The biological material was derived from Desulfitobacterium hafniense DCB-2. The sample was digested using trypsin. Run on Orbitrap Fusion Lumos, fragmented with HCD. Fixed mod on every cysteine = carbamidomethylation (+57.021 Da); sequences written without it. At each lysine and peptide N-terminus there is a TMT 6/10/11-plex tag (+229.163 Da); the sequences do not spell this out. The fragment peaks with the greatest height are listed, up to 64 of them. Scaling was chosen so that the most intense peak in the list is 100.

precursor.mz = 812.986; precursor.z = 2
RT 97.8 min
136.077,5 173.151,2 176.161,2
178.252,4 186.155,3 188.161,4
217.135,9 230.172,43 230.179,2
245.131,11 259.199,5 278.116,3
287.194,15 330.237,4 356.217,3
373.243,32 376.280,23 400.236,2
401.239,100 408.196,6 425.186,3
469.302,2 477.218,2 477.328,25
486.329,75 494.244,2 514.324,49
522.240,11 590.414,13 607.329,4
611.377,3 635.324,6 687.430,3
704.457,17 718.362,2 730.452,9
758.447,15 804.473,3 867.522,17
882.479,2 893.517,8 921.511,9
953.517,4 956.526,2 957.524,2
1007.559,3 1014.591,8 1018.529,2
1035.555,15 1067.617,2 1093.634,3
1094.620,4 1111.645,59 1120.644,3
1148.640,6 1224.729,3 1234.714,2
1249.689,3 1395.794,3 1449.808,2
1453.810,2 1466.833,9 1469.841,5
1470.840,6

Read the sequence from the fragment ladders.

Precursor m/z 812.986 at 2+ works out to 1623.957 Da neutral mass.

Start at 19.018 (water plus a proton) and follow the y series from the C-terminus:
y1 376.280: +357.262 = K(+229.16)
y2 477.328: +101.048 = T
y3 590.414: +113.086 = L/I
y4 704.457: +114.043 = N
y5 867.522: +163.065 = Y
y6 1014.591: +147.069 = F
y7 1111.645: +97.054 = P
y8 1224.729: +113.084 = L/I
End of the y ladder to MH+: 400.24 = a gap, perhaps G + N, after taking off the terminal +229.16

b series (read from the N-terminus; start 1.007, a proton):
b1 287.194: +286.187 = G with the terminal +229.16
b2 401.239: +114.045 = N
b3 514.324: +113.085 = L/I
b4 611.377: +97.053 = P
b5 758.447: +147.070 = F
b6 921.511: +163.064 = Y
b7 1035.555: +114.044 = N
b8 1148.640: +113.085 = L/I
b9 1249.689: +101.049 = T
From the final b ion to the full peptide (MH+, water subtracted): 357.27 = K(+229.16)

The matching sequence is GNIPFYNLTK, which has a calculated mass of 1623.939 Da. Note that the steps do not separate L from I.

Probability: 99%
Fragment matches:
immonium Y: 136.08
internal-PF-CO: 217.14
whole tag: 230.17
internal-PF: 245.13
a(1)+: 259.20
internal-YN: 278.12
b(1)+: 287.19
a(2)+: 373.24
y(1)+: 376.28
b(2)+: 401.24
internal-PFY: 408.20
internal-FYN: 425.19
y(2)+: 477.33
a(3)+: 486.33
b(3)+: 514.32
internal-PFYN: 522.24
y(3)+: 590.41
b(4)+: 611.38
internal-PFYNL: 635.32
y(4)-NH3+: 687.43
y(4)+: 704.46
a(5)+: 730.45
b(5)+: 758.45
parent-NH3++: 804.47
y(5)+: 867.52
a(6)+: 893.52
b(6)+: 921.51
a(7)+: 1007.56
y(6)+: 1014.59
b(7)-NH3+: 1018.53
b(7)+: 1035.56
y(7)-H2O+: 1093.63
y(7)-NH3+: 1094.62
y(7)+: 1111.65
a(8)+: 1120.64
b(8)+: 1148.64
y(8)+: 1224.73
b(9)+: 1249.69